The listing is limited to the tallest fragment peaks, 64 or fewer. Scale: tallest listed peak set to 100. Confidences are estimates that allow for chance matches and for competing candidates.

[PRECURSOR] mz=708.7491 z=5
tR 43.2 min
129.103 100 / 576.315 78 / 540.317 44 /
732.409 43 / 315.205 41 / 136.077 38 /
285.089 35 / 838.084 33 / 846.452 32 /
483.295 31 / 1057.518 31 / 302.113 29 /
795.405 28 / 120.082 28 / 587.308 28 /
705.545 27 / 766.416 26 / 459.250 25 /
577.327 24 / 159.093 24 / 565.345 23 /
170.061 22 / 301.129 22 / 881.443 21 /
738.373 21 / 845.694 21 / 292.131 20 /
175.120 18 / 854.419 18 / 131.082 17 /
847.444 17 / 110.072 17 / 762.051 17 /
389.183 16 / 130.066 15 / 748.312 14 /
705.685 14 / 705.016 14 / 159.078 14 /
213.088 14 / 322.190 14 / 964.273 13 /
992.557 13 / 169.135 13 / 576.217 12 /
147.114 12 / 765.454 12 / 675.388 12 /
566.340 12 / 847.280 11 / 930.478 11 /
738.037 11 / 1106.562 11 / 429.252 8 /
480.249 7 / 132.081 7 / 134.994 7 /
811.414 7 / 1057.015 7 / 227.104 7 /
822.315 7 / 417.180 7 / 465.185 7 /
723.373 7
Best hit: SAKPVGPEDM[+15.9949]GATAVYELDTEKERDAQAIFER (good, 90%)
Chemical formula: C151H239N41O55S | Monoisotopic mass: 3538.6886 Da | Precursor mass error: +5.8 ppm | Neutral mass: 3538.709 Da | Residues the ladder does not order: S1-A2, K3-V5, P7-E8, G11-A12, T13-A14, Y16-L18, D19-E31
Labelled peaks:
129.103 100 <?> / 576.315 78 <?> / 540.317 44 <b6> /
732.409 43 <?> / 315.205 41 <?> / 136.077 38 <imm Y> /
285.089 35 <?> / 838.084 33 <y22+++> / 846.452 32 <?> /
483.295 31 <b5> / 1057.518 31 <?> / 302.113 29 <?> /
795.405 28 <y20+++> / 120.082 28 <imm F> / 587.308 28 <?> /
705.545 27 <?> / 766.416 26 <b8> / 459.250 25 <?> /
577.327 24 <?> / 159.093 24 <?> / 565.345 23 <?> /
170.061 22 <?> / 301.129 22 <?> / 881.443 21 <b9> /
738.373 21 <y18+++ M+1> / 845.694 21 <?> / 292.131 20 <?> /
175.120 18 <y1> / 854.419 18 <y14++> / 131.082 17 <a2> /
847.444 17 <?> / 110.072 17 <?> / 762.051 17 <?> /
389.183 16 <?> / 130.066 15 <?> / 748.312 14 <?> /
705.685 14 <?> / 705.016 14 <y17+++> / 159.078 14 <b2> /
213.088 14 <?> / 322.190 14 <?> / 964.273 13 <?> /
992.557 13 <?> / 169.135 13 <?> / 576.217 12 <?> /
147.114 12 <?> / 765.454 12 <?> / 675.388 12 <?> /
566.340 12 <?> / 847.280 11 <?> / 930.478 11 <?> /
738.037 11 <y18+++> / 1106.562 11 <y18++> / 429.252 8 <?> /
480.249 7 <PVGPE internal> / 132.081 7 <?> / 134.994 7 <?> /
811.414 7 <?> / 1057.015 7 <y17++> / 227.104 7 <?> /
822.315 7 <?> / 417.180 7 <?> / 465.185 7 <?> /
723.373 7 <?>

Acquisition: The sample was prepared from Homo sapiens. Enzyme used for proteolysis: trypsin. Which fragmentation method? HCD.